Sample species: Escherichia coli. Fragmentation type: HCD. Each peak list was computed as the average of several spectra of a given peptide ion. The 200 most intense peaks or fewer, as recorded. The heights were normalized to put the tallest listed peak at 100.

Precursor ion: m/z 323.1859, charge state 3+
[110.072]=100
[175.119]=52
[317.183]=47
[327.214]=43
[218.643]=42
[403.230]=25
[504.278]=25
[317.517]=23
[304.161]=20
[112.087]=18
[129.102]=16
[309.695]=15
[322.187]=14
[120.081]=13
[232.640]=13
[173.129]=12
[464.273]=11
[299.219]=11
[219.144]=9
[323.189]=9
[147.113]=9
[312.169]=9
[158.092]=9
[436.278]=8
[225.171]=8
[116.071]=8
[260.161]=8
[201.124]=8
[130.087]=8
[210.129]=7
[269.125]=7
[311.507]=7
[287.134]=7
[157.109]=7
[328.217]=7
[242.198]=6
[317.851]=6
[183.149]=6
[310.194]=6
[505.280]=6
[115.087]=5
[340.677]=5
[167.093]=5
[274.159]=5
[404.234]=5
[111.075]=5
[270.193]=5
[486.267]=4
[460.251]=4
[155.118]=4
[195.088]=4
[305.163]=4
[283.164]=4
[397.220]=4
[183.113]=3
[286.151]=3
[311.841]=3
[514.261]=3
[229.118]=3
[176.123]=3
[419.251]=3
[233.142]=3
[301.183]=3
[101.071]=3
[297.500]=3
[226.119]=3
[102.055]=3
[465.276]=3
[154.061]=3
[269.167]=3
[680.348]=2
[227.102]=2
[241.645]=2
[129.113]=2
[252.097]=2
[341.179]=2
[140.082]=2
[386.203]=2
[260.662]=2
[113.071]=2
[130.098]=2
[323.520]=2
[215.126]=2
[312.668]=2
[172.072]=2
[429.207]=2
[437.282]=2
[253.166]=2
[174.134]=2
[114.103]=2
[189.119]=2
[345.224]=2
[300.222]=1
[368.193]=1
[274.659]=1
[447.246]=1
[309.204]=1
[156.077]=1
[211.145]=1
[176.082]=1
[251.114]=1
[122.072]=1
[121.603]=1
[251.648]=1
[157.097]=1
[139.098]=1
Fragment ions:
102.055 Imm-E
110.072 Imm-H
111.075 Imm-H isotope
112.087 Imm-R-NH3
129.113 a1
157.109 y1-H2O
158.092 y1-NH3
167.093 internal GH-CO
173.129 internal TV-CO
174.134 internal TV-CO isotope
175.119 y1
176.123 y1 isotope
183.113 internal TV-H2O
195.088 internal GH
201.124 internal TV
229.118 internal VE
232.640 b4^2
233.142 b4^2 isotope
242.198 a2
253.166 b2-NH3
270.193 b2
274.159 b5-H2O^2
274.659 b5-H2O^2 isotope
283.164 b5^2
286.151 y2-H2O
287.134 y2-NH3
299.219 a3
300.222 a3 isotope
304.161 y2
305.163 y2 isotope
309.204 b3-H2O
312.169 y5-H2O^2
312.668 y5-H2O^2 isotope
317.183 prec-H2O^3
317.517 prec-H2O^3 isotope
317.851 prec-H2O^3 2nd isotope
323.189 prec^3
323.520 prec^3 isotope
327.214 b3
328.217 b3 isotope
340.677 y6-H2O^2
341.179 y6-H2O^2 isotope
386.203 y3-NH3
397.220 b7^2
403.230 y3
404.234 y3 isotope
436.278 a4
437.282 a4 isotope
447.246 b4-NH3
464.273 b4
465.276 b4 isotope
486.267 y4-H2O
504.278 y4
505.280 y4 isotope
680.348 y6-H2O
Candidates:
1. RIGHTVER (confidence 99%)
Mods: none
Bond coverage: 6 of 7
Protein: Large ribosomal subunit protein uL30 (rpmD, P0AG51)
Residues: 31-38
Organism: Escherichia coli